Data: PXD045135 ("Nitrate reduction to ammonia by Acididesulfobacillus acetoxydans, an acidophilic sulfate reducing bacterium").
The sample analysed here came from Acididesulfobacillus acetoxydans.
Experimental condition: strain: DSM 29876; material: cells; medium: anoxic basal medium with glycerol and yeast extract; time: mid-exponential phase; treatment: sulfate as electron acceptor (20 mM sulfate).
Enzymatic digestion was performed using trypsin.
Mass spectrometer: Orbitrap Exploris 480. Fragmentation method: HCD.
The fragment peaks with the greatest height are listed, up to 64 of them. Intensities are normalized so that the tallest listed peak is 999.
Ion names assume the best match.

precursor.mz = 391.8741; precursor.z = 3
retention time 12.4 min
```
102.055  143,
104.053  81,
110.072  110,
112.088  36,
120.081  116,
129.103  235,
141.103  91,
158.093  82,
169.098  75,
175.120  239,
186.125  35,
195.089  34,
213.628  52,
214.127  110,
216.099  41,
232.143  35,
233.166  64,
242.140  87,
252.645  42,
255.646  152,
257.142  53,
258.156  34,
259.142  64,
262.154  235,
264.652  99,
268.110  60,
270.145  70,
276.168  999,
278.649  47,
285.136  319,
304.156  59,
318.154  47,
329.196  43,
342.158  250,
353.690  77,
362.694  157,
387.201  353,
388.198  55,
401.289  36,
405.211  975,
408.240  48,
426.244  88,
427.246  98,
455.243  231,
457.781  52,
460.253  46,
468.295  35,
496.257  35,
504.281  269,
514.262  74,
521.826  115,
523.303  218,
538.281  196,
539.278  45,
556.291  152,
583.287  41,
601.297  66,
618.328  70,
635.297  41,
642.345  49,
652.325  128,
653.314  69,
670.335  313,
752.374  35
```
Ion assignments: 102.055 is imm. E, 110.072 is imm. H, 112.088 is imm. R-NH3, 120.081 is imm. F, 158.093 is y1-NH3, 175.120 is y1, 195.089 is int HG, 216.099 is int TN, 252.645 is y4++, 257.142 is a2, 258.156 is y2-H2O, 259.142 is y2-NH3, 276.168 is y2, 278.649 is b5++, 285.136 is b2, 342.158 is b3, 387.201 is y3-H2O, 405.211 is y3, 427.246 is a4, 455.243 is b4, 504.281 is y4, 538.281 is b5-H2O, 556.291 is b5, 601.297 is y5-NH3, 618.328 is y5, 652.325 is b6-H2O, 653.314 is b6-NH3, 670.335 is b6, 752.374 is b7-NH3
Call: FHGLTNVETR
Confidence: 0.99
Mods: none | Elemental formula: C51H80N16O16 | Intensity explained: 66% | Bonds covered: 8 of 9 | Species: Acididesulfobacillus acetoxydans | Order not fixed by the main ion series: F1-H2